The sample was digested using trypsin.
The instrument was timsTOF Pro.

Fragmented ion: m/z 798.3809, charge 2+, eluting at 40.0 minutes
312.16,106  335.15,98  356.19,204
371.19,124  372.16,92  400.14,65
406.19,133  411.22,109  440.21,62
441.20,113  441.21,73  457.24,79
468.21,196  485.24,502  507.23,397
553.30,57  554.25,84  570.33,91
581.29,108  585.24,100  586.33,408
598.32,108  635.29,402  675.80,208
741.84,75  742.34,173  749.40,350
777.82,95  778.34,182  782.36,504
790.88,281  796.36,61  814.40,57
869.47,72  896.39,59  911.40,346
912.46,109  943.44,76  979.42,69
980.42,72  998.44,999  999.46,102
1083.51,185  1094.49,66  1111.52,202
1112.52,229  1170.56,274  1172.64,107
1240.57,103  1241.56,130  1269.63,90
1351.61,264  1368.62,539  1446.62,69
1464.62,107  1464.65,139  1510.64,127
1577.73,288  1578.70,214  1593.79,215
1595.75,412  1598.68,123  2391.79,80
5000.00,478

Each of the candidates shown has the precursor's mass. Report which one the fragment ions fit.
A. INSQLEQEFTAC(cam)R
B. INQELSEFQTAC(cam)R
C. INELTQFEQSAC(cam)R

Result: B, INQELSEFQTAC(cam)R. Matches (b and y ions) = 6 for A, 15 for B and 4 for C.

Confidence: 99%
Assigned peaks: 335.15 y2; 356.19 b3; 371.19 internal QEL; 406.19 y3; 457.24 a4; 468.21 b4-NH3; 485.24 b4; 507.23 y4; 581.29 b5-NH3; 598.32 b5; 635.29 y5; 675.80 y11-H2O++; 741.84 y12++; 782.36 y6; 814.40 b7; 911.40 y7; 980.42 y8-H2O; 998.44 y8; 1094.49 y9-NH3; 1111.52 y9; 1112.52 y9 iso1; 1240.57 y10; 1368.62 y11; 1464.65 y12-H2O; 1595.75 precursor